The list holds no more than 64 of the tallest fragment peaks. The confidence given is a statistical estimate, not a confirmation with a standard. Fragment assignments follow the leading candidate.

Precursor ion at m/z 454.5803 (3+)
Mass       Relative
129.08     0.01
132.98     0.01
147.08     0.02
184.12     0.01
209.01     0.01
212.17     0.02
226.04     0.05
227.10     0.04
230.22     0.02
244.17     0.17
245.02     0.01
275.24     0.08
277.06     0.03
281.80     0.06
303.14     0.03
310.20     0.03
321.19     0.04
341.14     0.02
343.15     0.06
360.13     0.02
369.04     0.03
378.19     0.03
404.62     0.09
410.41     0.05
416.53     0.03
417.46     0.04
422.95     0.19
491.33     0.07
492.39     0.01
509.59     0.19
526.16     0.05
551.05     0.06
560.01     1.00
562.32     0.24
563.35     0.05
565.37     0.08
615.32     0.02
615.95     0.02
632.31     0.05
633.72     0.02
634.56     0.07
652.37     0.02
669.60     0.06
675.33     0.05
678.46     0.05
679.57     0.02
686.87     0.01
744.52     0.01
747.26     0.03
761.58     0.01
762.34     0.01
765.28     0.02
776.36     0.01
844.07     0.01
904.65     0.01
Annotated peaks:
275.24,y2+ +KK
491.33,y4+ +SE
562.32,y5+ +A
281.80,y5++
675.33,y6+ +I
509.59,y9++ +LQT
560.01,y10++ +T
244.17,b2+ +DQ
492.39,y4+ iso1
563.35,y5+ iso1
Sequences that fit: {"DQTLQTIASEKK": 0.99}
Calculated monoisotopic mass: 1360.7198 Da | Mass error: -0.5 ppm | Cleavages seen: 6 of 11 | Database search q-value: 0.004 | Protein: Methyl-accepting chemotaxis protein McpC (mcpC, P54576) | Position in protein: 225-236 | Precursor neutral mass: 1360.719 Da | Order not fixed by the main ion series: D1-Q2, L4-T6, S9-E10

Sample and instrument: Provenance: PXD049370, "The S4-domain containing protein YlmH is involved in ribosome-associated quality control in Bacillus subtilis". The sample is from Bacillus subtilis subsp. subtilis str. 168. Sample conditions: strain: 168; material: cells; medium: LB; extract: anti-FLAG affinity pull-down, in-gel tryptic digest. Enzyme: trypsin. Instrument | Q Exactive Plus. MS2 resolution: low (0.5 m/z tolerance).